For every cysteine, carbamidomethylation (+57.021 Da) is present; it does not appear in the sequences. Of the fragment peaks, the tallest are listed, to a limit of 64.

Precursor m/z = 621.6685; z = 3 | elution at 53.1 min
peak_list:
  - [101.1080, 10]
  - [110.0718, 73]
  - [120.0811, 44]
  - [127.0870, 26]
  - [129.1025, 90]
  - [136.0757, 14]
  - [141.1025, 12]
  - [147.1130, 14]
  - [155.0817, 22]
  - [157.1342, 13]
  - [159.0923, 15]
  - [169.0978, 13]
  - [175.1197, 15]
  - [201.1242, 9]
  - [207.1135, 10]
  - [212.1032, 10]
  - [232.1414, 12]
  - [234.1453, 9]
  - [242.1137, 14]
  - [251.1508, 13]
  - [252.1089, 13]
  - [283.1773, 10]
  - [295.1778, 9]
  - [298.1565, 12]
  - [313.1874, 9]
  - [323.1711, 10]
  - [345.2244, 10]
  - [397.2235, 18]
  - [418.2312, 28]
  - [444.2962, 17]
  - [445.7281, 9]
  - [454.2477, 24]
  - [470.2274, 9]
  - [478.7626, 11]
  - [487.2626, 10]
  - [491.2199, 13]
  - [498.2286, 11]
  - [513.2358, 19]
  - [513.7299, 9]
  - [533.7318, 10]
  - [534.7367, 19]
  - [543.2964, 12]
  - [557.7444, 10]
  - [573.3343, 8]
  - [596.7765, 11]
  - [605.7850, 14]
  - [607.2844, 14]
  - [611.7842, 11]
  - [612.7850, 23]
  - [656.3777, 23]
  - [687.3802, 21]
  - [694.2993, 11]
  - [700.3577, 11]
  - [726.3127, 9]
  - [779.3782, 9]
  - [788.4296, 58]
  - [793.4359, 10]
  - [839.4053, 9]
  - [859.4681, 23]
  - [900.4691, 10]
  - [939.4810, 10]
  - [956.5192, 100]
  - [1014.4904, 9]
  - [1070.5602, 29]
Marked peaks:
mz,ion
101.1080,a1
110.0718,immonium H
141.1025,internal PA-CO
159.0923,immonium W
169.0978,internal PA
175.1197,y1
212.1032,internal NP
232.1414,y2
251.1508,internal IH
252.1089,internal HN
298.1565,b2-NH3
345.2244,y3
397.2235,b6++
444.2962,y4
445.7281,b7-NH3++
454.2477,b7++
478.7626,y9++
513.2358,internal PATNE
543.2964,b4
573.3343,y5
656.3777,b5
687.3802,y6
788.4296,y7
793.4359,b6
859.4681,y8
939.4810,y9-NH3
956.5192,y9
1070.5602,y10
Ranking:
  KWIDIHNPATNEVIGR - 99%
Modified residues: none
Formula: C83H131N25O24
Bond coverage: 12 of 15
Protein: Methylmalonate-semialdehyde/malonate-semialdehyde dehydrogenase [acylating], mitochondrial (ALDH6A1, Q02252)
Precursor neutral mass: 1861.984 Da
Order not shown by the fragments: K1-D4

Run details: Sample from Homo sapiens. Conditions of this sample: material: liver tissue; method: LC-MS/MS, Q Exactive HF. Peptide fragmentation: HCD.